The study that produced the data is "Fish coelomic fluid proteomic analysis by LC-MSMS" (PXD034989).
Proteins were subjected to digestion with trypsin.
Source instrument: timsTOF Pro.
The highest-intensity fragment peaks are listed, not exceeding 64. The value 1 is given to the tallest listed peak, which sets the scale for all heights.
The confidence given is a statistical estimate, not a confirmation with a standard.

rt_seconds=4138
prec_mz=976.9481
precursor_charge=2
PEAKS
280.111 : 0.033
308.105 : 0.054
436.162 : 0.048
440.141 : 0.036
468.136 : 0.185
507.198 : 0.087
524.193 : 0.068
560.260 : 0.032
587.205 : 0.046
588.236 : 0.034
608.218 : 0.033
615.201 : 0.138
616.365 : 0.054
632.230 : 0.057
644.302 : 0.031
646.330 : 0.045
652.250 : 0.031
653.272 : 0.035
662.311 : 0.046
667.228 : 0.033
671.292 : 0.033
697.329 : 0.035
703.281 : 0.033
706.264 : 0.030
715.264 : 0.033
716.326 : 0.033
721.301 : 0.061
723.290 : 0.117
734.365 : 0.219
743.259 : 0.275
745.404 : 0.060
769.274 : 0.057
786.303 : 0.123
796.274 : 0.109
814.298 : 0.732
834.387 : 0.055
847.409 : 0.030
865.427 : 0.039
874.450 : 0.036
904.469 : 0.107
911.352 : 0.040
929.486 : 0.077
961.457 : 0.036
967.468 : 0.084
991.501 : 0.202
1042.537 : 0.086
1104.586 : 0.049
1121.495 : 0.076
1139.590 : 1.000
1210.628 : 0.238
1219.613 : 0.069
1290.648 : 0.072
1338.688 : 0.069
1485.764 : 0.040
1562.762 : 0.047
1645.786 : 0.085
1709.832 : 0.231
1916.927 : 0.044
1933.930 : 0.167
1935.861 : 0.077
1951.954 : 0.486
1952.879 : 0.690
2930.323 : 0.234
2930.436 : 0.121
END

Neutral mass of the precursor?
(m/z − 1.00728) × 2 = 1951.882 Da.

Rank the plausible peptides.
C[Carbamidomethyl]FC[Carbamidomethyl]FQAPPAEEELVQK
ID confidence: firm

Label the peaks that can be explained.
ion	m/z
a2	280.111
b2	308.105
int. C[Carbamidomethyl]FQ	436.162
a3	440.141
b3	468.136
int. C[Carbamidomethyl]FQA	507.198
a4	587.205
b4	615.201
y5	616.365
int. PPAEEE	653.272
a5	715.264
b5	743.259
y6	745.404
a6	786.303
b6	814.298
y7	874.450
b7	911.352
y9	1042.537
y10	1139.590
y11	1210.628
y12	1338.688
y13	1485.764
y14	1645.786
parent	1952.879
Probably mixed in: EIFGNTADLSGISSNEGLK [z=2] - b6 662.311, y7 734.365, y9 904.469, b9 961.457, y10 991.501, y11 1104.586, y12 1219.613, y13 1290.648, y16 1562.762, y17 1709.832